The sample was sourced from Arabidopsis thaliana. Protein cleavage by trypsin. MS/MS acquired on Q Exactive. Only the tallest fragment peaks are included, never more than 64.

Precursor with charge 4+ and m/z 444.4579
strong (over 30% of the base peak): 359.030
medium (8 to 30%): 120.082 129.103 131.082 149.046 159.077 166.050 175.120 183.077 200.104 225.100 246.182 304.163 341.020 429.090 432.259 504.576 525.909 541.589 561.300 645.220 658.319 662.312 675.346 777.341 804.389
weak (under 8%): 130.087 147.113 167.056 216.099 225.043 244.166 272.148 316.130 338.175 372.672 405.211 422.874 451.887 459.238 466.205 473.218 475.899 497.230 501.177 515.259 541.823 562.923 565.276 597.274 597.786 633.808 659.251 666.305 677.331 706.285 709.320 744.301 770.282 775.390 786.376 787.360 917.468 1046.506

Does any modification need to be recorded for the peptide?
Yes (oxidation on M7).

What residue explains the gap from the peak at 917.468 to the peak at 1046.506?
A difference of 129.038 is observed; it matches glutamate (E), residue mass 129.043.

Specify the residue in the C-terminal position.
It is arginine (R).

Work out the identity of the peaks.
y1 175.12, y2 304.16, y3 432.26, y4 561.30, y5 675.35, y5^2 338.18, y6 804.39, y7 917.47, y7^2 459.24, y8 1046.51, y9^2 597.27, y11^2 709.32, y11^3 473.22, y13^3 525.91, b2 200.10, y4-18^2 272.15, y5-17 658.32, y6-18 786.38, y6-17 787.36, y9-64^2 565.28, b2-17 183.08, internal-SHM[+15.9949]E 501.18

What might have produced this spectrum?
AQSASHM[+15.9949]ELENEKER
Confidence: almost certain, 99%

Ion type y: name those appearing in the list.
y1, y2, y3, y4, y5, y6, y7, y8, y9, y11 and y13.

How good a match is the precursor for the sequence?
m/z (calc) = 444.4561; error = +4.1 ppm.

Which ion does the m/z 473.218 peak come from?
At m/z 473.218: y11^3, corresponding to the last 11 residues (SHMELENEKER), charge 3+.